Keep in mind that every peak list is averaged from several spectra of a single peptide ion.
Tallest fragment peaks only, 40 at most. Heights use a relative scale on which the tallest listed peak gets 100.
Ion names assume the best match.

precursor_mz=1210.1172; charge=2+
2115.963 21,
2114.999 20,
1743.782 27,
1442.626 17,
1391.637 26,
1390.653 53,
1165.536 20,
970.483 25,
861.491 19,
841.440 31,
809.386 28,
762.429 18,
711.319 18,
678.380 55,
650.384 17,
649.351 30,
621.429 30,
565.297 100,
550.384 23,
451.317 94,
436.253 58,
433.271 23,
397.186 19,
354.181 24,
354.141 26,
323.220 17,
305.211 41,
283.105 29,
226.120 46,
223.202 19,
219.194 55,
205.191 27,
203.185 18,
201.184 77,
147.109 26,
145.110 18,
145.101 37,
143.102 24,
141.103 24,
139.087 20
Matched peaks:
| m/z | ion |
|---|---|
| 451.32 | y1 +K[+304.2054] |
| 550.38 | y2 +V |
| 621.43 | y3 +A |
| 436.25 | b1 +[+304.2054]-M |
| 565.30 | b2 +E |
| 678.38 | b3 +I |
| 841.44 | b4 +Y |
| 970.48 | b5 +E |
| 1442.63 | b9 |
| 650.38 | a3 |
| 305.21 | intact tag |
First choice: [+304.2054]-MEIYENENDQVEAVK[+304.2054]
P(correct): 99%
Formula: C90[13C]14H167N25[15N]2O36S
Monoisotopic mass: 2418.2198 Da
Intensity explained: 38%
Taxon: Escherichia coli

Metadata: Organism(s): Escherichia coli. MS/MS fragmentation: HCD.